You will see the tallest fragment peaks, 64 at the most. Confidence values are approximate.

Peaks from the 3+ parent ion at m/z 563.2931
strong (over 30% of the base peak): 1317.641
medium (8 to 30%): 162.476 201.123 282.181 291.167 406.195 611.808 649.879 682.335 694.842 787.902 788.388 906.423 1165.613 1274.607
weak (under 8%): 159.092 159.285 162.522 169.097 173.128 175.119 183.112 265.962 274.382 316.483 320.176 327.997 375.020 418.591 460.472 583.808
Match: LSVAPSNISHIYN[+0.9840]GSK
Estimated confidence: probable, 90%
Other contenders: LSVAPSNLSHIYN[+0.9840]GSK, unlikely, 10%
Mods: deamidation on N13
Elemental formula: C74H118N20O25
Error: -0.1 ppm
Matched intensity: 61%
Backbone bonds with an ion: 8 of 15
Order taken from the database: P5-I8, S9-H10, I11-Y12, G14-K16
Fragment assignments (top candidate): 1317.64 (y(12)), 694.84 (y(13)++), 406.20 (y(4)), 201.12 (b(2)), 282.18 (b(3)-H2O), 906.42 (y(8)), 291.17 (y(3)), 682.34 (y(6)), 787.90 (y(15)++), 173.13 (a(2)), 183.11 (b(2)-H2O), 169.10 (int AP)

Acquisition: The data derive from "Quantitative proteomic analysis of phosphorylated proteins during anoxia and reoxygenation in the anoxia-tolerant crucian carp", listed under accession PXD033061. This sample is of Carassius carassius origin. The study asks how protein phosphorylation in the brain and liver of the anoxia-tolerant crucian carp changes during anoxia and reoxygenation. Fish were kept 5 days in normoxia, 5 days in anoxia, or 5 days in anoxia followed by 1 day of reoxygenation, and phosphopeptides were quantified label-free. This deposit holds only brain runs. Proteins were proteolysed with trypsin. Instrument: Q Exactive.